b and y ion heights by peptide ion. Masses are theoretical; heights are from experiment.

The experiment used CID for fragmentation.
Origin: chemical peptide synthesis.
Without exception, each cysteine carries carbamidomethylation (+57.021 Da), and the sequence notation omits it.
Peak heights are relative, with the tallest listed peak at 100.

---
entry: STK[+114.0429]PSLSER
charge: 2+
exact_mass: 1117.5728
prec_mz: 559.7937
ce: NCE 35
productMz: [391.194,431.225,465.754,504.278,516.278,591.310,688.362,728.394,930.500]
relInt: [5.0,48.0,58.0,1.0,3.0,2.0,100.0,2.0,3.0]
ann: ["y3","b3","y7²⁺","y4","y8²⁺","y5","y6","b6","y7"]

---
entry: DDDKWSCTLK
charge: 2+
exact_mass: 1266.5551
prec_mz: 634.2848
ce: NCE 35
productMz: [231.061,260.197,346.088,361.245,454.166,461.744,474.183,519.258,521.275,576.771,608.307,660.262,747.294,794.387,907.325,922.482,1008.373,1037.508,1121.457]
relInt: [1.0,3.0,3.0,3.0,2.0,27.0,5.0,100.0,9.0,47.0,46.0,12.0,3.0,82.0,2.0,6.0,4.0,2.0,6.0]
ann: ["b2","y2","b3","y3","b7²⁺","y7²⁺","b4","y8²⁺","y4","y9²⁺","y5","b5","b6","y6","b7","y7","b8","y8","b9"]

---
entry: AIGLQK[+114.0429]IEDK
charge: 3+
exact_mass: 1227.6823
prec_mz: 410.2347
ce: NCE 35
productMz: [185.128,262.140,363.219,373.706,391.182,437.735,483.293,484.282,494.277,504.266,522.788,541.796,579.330]
relInt: [11.0,2.0,1.0,4.0,8.0,3.0,1.0,2.0,9.0,3.0,100.0,1.0,2.0]
ann: ["b2","y2","b6²⁺","y5²⁺","y3","y6²⁺","b5","b8²⁺","y7²⁺","y4","y8²⁺","b9²⁺","y9²⁺"]

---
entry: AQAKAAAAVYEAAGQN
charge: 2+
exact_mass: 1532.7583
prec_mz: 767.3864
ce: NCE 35
productMz: [261.119,271.140,318.141,342.195,389.178,391.730,399.235,460.215,470.272,537.783,541.309,573.301,589.258,608.820,612.346,632.320,637.330,667.839,683.383,701.360,752.321,782.452,851.389,922.427,945.515,993.464,1064.501,1074.558,1135.538,1145.595,1216.632,1263.633,1273.654,1334.670]
relInt: [2.0,4.0,11.0,3.0,13.0,2.0,3.0,14.0,6.0,8.0,15.0,13.0,22.0,15.0,33.0,3.0,16.0,17.0,43.0,82.0,92.0,100.0,31.0,26.0,31.0,21.0,4.0,30.0,7.0,34.0,33.0,3.0,10.0,3.0]
ann: ["y2","b3","y3","b8²⁺","y4","b9²⁺","b4","y5","b5","b11²⁺","b6","b12²⁺","y6","b13²⁺","b7","y13²⁺","b14²⁺","y14²⁺","b8","b15²⁺","y7","b9","y8","y9","b10","y10","y11","b11","y12","b12","b13","y13","b14","y14"]

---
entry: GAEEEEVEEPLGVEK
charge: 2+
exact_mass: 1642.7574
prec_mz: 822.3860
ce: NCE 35
productMz: [258.108,276.155,375.224,387.151,432.245,450.737,516.194,545.329,564.793,629.314,642.382,645.236,693.835,744.305,758.357,771.425,793.875,873.347,900.467,999.536,1002.390,1099.443,1128.578,1212.527,1257.621,1269.548,1368.617,1386.663,1497.659,1515.706]
relInt: [7.0,19.0,8.0,4.0,17.0,3.0,8.0,3.0,2.0,4.0,100.0,16.0,8.0,51.0,25.0,68.0,47.0,43.0,82.0,35.0,74.0,2.0,21.0,19.0,12.0,10.0,70.0,3.0,14.0,1.0]
ann: ["b3","y2","y3","b4","y4","y8²⁺","b5","y5","y10²⁺","y11²⁺","y6","b6","y12²⁺","b7","y13²⁺","y7","y14²⁺","b8","y8","y9","b9","b10","y10","b11","y11","b12","b13","y12","b14","y13"]

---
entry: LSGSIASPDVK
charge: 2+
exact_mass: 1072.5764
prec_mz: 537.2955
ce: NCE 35
productMz: [201.123,246.181,258.145,345.177,361.208,365.211,437.237,458.261,480.753,529.298,545.293,616.330,729.414,816.446,828.410,873.468,927.478,960.500]
relInt: [8.1,11.1,2.0,8.1,1.0,2.0,2.0,30.3,3.0,100.0,23.2,74.8,16.2,5.1,12.1,24.2,4.0,5.1]
ann: ["b2","y2","b3","b4","y3","y7²⁺","y9²⁺","y4","y10²⁺","b6","y5","y6","y7","y8","b9","y9","b10","y10"]

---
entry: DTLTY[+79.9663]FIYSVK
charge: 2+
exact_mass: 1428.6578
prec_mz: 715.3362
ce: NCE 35
productMz: [217.082,246.181,330.166,333.213,431.214,496.277,550.757,607.299,609.361,657.823,674.243,756.429,821.312,934.396,999.459,1097.459,1100.506,1184.491,1213.590,1283.560]
relInt: [1.0,1.0,4.0,30.0,10.0,35.0,10.0,100.0,8.0,4.0,6.0,22.0,6.0,19.0,43.0,27.0,58.0,3.0,7.0,2.0]
ann: ["b2","y2","b3","y3","b4","y4","y8²⁺","y9²⁺","y5","y10²⁺","b5","y6","b6","b7","y7","b8","y8","b9","y9","b10"]

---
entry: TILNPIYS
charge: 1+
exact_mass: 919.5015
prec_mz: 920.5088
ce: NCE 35
productMz: [269.113,442.266,479.250,539.319,593.293,652.403,706.377,815.466]
relInt: [2.0,8.0,68.0,6.0,18.0,38.0,14.0,100.0]
ann: ["y2","b4","y4","b5","y5","b6","y6","b7"]